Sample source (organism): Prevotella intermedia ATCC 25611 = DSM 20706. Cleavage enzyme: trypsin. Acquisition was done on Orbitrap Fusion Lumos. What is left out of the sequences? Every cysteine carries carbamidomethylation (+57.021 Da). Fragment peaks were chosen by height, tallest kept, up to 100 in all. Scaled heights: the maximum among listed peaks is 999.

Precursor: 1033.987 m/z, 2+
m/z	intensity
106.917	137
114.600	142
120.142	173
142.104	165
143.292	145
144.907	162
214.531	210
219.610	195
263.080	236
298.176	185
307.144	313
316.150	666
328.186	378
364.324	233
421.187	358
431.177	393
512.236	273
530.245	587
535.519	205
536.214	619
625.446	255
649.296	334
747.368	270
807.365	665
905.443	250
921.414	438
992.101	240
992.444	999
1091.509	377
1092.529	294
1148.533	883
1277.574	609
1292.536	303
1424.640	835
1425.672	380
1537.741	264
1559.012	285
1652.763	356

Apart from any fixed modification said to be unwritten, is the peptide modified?
None to report.

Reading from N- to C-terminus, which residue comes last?
Lysine (K)

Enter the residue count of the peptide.
Its length is 19 residues.

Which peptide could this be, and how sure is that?
SDIVDLFEGVANGTLDNCK [0.99]

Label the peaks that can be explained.
y2+ at 307.144, y3+ at 421.187, y4+ at 536.214, y5+ at 649.296, y7+ at 807.365, y8+ at 921.414, y9+ at 992.444, y10+ at 1091.509, y11+ at 1148.533, y12+ at 1277.574, y13+ at 1424.640, y14+ at 1537.741, y15+ at 1652.763, b3+ at 316.150, b5+ at 530.245, b5-H2O+ at 512.236, int(DIV) at 328.186

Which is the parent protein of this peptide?
Phosphoribosylamine--glycine ligase (purD, A0A2D3NC23), residues 307 to 325.